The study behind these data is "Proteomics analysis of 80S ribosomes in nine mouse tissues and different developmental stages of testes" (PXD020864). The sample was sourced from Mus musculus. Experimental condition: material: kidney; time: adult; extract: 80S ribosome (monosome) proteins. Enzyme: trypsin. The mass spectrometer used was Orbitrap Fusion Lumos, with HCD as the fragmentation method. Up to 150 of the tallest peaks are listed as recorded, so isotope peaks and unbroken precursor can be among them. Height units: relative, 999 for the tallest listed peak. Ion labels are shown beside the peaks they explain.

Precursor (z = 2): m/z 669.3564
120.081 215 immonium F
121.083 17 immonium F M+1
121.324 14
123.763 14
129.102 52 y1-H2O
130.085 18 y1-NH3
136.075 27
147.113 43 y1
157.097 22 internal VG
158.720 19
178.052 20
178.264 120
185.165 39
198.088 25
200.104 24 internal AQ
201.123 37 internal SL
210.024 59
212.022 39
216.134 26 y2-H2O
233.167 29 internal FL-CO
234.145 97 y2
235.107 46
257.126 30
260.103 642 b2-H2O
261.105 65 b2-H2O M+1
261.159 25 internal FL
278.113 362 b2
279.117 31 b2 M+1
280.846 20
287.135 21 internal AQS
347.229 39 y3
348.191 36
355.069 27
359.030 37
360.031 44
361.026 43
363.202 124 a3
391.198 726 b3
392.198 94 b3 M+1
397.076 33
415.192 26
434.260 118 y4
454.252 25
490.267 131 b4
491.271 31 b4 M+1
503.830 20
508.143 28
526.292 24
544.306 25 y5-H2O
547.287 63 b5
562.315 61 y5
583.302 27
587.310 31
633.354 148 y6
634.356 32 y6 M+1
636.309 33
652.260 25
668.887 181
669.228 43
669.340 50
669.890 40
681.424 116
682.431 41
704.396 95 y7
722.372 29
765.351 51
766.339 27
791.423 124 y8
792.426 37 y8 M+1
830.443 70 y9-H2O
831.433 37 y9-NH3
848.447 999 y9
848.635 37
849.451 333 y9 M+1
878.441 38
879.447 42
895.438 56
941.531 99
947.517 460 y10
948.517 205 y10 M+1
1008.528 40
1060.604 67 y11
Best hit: (carb)-SFLVGSAAQSLSK (0.90)
Modified residues: carbamylation on the N-terminus
Chemical formula: C58H96N16O20
Mass error: -0.3 ppm
Share of listed intensity explained: 76%
Measured neutral mass: 1336.698 Da
Stretches of unproven order: S1-F2